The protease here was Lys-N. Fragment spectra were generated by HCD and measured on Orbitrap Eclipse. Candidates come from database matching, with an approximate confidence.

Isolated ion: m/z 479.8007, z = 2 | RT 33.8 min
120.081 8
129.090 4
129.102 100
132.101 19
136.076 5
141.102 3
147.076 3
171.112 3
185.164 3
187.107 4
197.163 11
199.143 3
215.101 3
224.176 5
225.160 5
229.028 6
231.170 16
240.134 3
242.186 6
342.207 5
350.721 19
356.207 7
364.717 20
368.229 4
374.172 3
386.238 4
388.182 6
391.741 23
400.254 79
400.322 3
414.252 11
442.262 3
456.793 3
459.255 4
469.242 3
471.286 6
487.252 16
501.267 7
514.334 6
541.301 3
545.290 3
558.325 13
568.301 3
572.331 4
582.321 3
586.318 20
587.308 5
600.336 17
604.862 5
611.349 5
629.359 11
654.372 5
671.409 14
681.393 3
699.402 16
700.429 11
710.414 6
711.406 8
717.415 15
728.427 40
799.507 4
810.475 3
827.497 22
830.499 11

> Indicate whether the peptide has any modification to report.
None.

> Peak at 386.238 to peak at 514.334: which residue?
Difference 128.096, in line with lysine (K) (residue mass 128.095).

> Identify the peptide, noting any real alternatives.
KLGSKDVVI
Conf.: very high, 99%

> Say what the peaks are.
- 132.101: y1
- 224.176: b2-H2O
- 225.160: b2-NH3
- 231.170: y2
- 242.186: b2
- 356.207: b7-NH3++
- 364.717: b7++
- 368.229: b4-H2O
- 386.238: b4
- 388.182: internal GSKD
- 414.252: b8++
- 442.262: internal KDVV
- 471.286: prec-NH3++
- 514.334: b5
- 611.349: b6-H2O
- 629.359: b6
- 699.402: y7-H2O
- 700.429: a7
- 710.414: b7-H2O
- 711.406: b7-NH3
- 717.415: y7
- 728.427: b7
- 799.507: a8
- 810.475: b8-NH3
- 827.497: b8
- 830.499: y8